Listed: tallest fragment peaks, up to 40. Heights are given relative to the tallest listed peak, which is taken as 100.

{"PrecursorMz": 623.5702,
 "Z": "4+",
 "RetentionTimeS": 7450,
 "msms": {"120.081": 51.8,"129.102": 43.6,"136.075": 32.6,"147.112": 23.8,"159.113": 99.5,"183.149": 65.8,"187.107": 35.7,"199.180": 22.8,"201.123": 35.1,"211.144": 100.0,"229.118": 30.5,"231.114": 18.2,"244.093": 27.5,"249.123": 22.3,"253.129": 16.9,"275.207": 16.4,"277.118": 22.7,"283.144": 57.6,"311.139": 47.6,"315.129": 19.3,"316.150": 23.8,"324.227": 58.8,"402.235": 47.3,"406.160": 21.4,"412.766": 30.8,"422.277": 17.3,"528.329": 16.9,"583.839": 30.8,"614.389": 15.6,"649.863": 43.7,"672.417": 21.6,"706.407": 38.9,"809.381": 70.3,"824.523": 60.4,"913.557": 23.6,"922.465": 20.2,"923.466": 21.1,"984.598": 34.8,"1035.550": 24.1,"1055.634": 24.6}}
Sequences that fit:
* SVEFEEMDILDQAALQHLFKK (prob. 99%)
Molecular formula: C112H175N27O35S
Error: +2.1 ppm
Matched intensity: 40%
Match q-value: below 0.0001
Taxon: Mus musculus
Neutral mass: 2490.252 Da
Stretches of unproven order: S1-V2, F4-I9, D11-Q12, L15-Q16, H17-L18
Matched peaks: imm. F (120.081), y1-18 (129.102), y1 (147.112), a2 (159.113), b2 (187.107), y2 (275.207), int DQA (315.129), b3 (316.150), int EFE (406.160), y3 (422.277), y10-17^2 (583.839), y11^2 (649.863), y5 (672.417), y12^2 (706.407), y7 (913.557), y8 (984.598), y9 (1055.634)

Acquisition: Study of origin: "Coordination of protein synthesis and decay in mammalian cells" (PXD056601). Sample: Mus musculus. The protease here was trypsin. Spectra from Orbitrap Exploris 480, fragmentation method HCD.